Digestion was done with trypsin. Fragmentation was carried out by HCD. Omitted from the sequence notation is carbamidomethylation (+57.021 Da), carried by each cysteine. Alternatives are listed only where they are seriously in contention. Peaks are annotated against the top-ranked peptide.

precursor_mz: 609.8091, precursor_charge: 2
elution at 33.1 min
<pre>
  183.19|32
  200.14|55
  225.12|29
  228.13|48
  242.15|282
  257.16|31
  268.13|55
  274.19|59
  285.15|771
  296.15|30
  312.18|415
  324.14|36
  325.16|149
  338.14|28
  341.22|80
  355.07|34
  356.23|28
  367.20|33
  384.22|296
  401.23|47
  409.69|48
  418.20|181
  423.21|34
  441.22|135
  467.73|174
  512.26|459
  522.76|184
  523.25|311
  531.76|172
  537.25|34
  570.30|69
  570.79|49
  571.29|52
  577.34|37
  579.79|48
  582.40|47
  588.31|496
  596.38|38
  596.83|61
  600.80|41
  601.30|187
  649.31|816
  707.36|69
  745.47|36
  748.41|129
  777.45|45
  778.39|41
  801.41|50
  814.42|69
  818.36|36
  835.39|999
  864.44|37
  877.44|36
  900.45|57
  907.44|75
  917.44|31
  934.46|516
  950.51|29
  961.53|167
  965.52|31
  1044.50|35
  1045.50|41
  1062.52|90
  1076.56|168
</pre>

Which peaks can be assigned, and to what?
312.18 = y2 +HR | 441.22 = y3 +E | 512.26 = y4 +A | 649.31 = y5 +H | 325.16 = y5²⁺ | 835.39 = y6 +W | 418.20 = y6²⁺ | 934.46 = y7 +V | 467.73 = y7²⁺ | 1062.52 = y8 +Q | 531.76 = y8²⁺ | 285.15 = b2 +[Carbamyl]-IQ | 384.22 = b3 +V | 570.30 = b4 +W | 707.36 = b5 +H | 778.39 = b6 +A | 907.44 = b7 +E | 1044.50 = b8 +H | 423.21 = y3-H2O | 818.36 = y6-NH3 | 409.69 = y6-NH3²⁺ | 917.44 = y7-NH3 | 1045.50 = y8-NH3 | 523.25 = y8-NH3²⁺ | 268.13 = b2-NH3 | 367.20 = b3-NH3 | 356.23 = a3 | 601.30 = parent-NH3²⁺ | 200.14 = internal QV-CO | 228.13 = internal QV | 296.15 = internal WH-CO | 324.14 = internal WH | 338.14 = internal HAE

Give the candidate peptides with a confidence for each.
[Carbamyl]-IQVWHAEHR [99%]

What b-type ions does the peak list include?
b2, b3, b4, b5, b6, b7 and b8.

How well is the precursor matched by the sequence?
With a calculated m/z of 609.8100, the error comes to -1.4 ppm.